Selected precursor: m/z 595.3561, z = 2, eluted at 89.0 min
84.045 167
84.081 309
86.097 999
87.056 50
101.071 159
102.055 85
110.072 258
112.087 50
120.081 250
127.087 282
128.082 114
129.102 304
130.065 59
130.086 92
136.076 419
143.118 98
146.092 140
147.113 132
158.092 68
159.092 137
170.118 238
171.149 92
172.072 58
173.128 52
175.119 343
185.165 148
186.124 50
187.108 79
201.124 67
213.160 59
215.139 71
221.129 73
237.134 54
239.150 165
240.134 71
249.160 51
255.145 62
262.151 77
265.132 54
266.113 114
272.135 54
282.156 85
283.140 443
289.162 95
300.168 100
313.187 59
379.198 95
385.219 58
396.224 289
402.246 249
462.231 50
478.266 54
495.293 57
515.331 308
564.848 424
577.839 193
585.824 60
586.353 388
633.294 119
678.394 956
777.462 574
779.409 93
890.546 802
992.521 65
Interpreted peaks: y1 +R 175.119, y2 +N 289.162, y3 +L 402.246, y4 +I 515.331, y5 +Y 678.394, y6 +V 777.462, y7 +L 890.546, b2 +QK(carb) 300.168, y1-17 158.092, y2-17 272.135, y3-17 385.219, b2-18 282.156, b2-17 283.140, b3-17 396.224, b4-17 495.293, a1 101.071, parent-18^2 586.353, int LV-28 185.165, int LV 213.160, Q-17 immonium 84.045, L/I immonium 86.097, N immonium 87.056, R-17 immonium 112.087, Y immonium 136.076
Putative peptide: QK(carb)LVYILNR
Estimated probability: 75%
Other contenders: (carb)-QKLVYILNR - 10%
Too few site-determining ions to place the modification firmly.
Measured neutral mass: 1188.698 Da

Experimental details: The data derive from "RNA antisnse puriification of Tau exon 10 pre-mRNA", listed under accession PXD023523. Sampled organism(s): Homo sapiens. Conditions of this sample: strain: SH-SY5Y; material: cells; genotype: stably expressing Tau minigene; treatment: GAPDH mRNA probe pull-down (control); extract: RNA antisense purification after UV crosslinking. Enzymatic digestion was performed using trypsin. Note that the data were acquired on Q Exactive HF with HCD fragmentation.